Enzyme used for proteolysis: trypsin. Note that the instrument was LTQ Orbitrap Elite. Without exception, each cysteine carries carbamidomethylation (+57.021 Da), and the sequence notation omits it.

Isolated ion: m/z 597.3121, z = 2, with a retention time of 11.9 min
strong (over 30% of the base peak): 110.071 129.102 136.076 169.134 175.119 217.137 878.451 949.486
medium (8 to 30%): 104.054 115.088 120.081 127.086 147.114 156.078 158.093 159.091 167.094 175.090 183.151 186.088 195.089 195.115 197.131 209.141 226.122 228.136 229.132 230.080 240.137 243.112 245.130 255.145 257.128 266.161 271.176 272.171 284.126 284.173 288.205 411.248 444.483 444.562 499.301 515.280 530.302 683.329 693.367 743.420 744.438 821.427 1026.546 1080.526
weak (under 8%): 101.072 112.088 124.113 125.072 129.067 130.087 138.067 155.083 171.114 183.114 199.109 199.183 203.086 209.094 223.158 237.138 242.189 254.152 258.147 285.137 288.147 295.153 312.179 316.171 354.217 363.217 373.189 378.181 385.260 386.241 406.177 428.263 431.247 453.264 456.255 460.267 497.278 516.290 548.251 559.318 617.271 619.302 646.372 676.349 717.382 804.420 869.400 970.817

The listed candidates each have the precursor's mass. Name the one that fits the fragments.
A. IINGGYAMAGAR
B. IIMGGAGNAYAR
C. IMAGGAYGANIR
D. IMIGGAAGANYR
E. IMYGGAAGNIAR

Candidate C, IMAGGAYGANIR. How many b and y ions does each candidate match? 2 for A, 2 for B, 11 for C, 4 for D and 5 for E.

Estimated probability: 99%
Peak identities: 175.119 y1, 288.205 y2, 530.302 y5, 693.367 y6, 821.427 y8, 878.451 y9, 949.486 y10, 1080.526 y11, 245.130 b2, 316.171 b3, 373.189 b4, 158.093 y1-NH3, 271.176 y2-NH3, 456.255 y4-NH3, 676.349 y6-NH3, 217.137 a2, 186.088 int(AGG), 104.054 imm(M), 112.088 imm(R-NH3), 136.076 imm(Y)